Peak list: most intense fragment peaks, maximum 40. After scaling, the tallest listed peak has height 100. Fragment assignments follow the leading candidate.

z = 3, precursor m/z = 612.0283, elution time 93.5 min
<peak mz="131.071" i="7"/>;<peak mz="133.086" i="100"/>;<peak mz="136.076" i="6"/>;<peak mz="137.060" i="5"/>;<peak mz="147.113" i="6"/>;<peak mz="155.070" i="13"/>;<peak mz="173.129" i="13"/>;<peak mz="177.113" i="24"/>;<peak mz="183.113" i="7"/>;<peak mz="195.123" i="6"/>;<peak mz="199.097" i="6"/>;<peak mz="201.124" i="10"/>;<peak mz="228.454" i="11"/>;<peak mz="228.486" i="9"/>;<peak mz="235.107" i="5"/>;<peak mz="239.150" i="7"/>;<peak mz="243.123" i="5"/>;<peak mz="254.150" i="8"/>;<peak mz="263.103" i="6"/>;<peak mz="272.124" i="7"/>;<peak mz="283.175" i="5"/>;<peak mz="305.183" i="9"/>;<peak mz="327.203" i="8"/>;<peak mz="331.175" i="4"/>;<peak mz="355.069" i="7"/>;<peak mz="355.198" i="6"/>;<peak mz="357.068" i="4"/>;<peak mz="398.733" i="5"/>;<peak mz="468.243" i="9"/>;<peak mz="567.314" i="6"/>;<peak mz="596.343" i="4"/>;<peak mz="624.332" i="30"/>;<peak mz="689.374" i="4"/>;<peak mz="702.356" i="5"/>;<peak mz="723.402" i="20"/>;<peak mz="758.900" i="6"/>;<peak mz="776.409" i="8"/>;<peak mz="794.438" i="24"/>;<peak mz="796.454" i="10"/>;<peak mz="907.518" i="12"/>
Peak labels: 147.113 (y1 +K) | 305.183 (y3 +SA) | 468.243 (y4 +Y) | 567.314 (y5 +V) | 624.332 (y6 +G) | 723.402 (y7 +V) | 794.438 (y8 +A) | 907.518 (y9 +L) | 201.124 (b2 +VT) | 183.113 (b2-H2O) | 254.150 (b3-H2O) | 355.198 (b4-H2O) | 796.454 (b9-H2O) | 173.129 (a2) | 327.203 (internal AVGV) | 136.076 (imm(Y))
Top hit: VTATVAGLTLLAVGVYSAK [99%]
PTMs: none; Theoretical neutral mass: 1833.0612 Da; Explained intensity: 41%; Bonds covered: 9 of 18; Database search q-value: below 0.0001; Neutral mass: 1833.063 Da; Stretches of unproven order: V1-T2, A3-L10, S17-A18

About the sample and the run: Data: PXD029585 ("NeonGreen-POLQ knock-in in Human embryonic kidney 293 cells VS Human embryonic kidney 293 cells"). Sample organism: Homo sapiens. Conditions of this sample: strain: HEK-293T; material: nuclear extract; extract: mNeonGreen-Trap immunoprecipitation. Digestion protease: trypsin. Mass spectrometer: Orbitrap Exploris 480. Fragmentation method: HCD.